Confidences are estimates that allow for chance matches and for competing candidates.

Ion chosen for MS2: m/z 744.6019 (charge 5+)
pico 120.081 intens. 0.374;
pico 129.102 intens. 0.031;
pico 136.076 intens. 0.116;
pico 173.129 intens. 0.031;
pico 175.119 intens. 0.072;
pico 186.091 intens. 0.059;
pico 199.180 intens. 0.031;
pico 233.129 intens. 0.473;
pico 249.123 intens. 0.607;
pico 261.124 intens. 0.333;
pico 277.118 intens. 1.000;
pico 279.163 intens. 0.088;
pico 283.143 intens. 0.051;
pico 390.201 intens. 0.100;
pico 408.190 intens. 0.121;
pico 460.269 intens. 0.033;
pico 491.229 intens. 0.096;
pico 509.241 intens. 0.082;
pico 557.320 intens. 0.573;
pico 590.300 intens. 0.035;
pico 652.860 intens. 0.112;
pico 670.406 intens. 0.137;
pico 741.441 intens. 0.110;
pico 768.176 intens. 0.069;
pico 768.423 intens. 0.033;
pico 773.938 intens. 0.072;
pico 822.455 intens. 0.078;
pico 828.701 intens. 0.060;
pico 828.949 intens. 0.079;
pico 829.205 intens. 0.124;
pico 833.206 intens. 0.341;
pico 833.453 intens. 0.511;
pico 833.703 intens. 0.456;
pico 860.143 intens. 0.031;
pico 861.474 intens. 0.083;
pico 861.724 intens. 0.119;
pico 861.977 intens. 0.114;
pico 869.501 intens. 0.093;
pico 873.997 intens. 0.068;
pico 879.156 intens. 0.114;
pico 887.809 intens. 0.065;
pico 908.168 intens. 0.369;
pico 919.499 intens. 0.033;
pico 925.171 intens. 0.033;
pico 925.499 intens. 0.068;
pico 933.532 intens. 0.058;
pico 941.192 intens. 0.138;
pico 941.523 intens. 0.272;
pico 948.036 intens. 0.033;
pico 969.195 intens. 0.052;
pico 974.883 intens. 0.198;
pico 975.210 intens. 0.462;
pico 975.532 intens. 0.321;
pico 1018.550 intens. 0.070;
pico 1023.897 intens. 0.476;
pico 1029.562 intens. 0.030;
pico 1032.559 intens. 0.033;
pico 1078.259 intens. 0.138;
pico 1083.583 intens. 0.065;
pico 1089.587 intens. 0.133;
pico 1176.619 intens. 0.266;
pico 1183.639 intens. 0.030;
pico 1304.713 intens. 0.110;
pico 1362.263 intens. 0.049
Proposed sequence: FEIPYFTVSGIQVRYMKIIEKSGYQALPWVR 99%
PTMs: none
Formula: C177H268N42O44S
Calculated monoisotopic mass: 3717.9745 Da
Share of listed intensity explained: 68%
Neutral mass: 3717.973 Da
Order not fixed by the main ion series: F1-E2, Q12-E20, W29-V30
Peaks accounted for: 277.12 (b2), 249.12 (a2), 557.32 (y4), 1023.90 (y26^3), 233.13 (internal PY-CO), 975.21 (y25^3 13C), 120.08 (Imm-F), 908.17 (y23^3), 261.12 (internal PY), 941.52 (y24^3 13C), 1176.62 (y10), 974.88 (y25^3), 1078.26 (y27^3), 941.19 (y24^3), 670.41 (y5), 1089.59 (y9), 408.19 (internal PYF), 136.08 (Imm-Y), 879.16 (y22^3), 652.86 (y11^2), 741.44 (y6), 1304.71 (y11), 390.20 (b3), 869.50 (y7), 279.16 (y4^2), 509.24 (internal PYFT), 822.46 (y20^3), 175.12 (y1), 1032.56 (y8), 460.27 (y3), 860.14 (y21^3)

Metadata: The sample originates from Homo sapiens. The proteins underwent trypsin digestion. Fragmentation technique: HCD.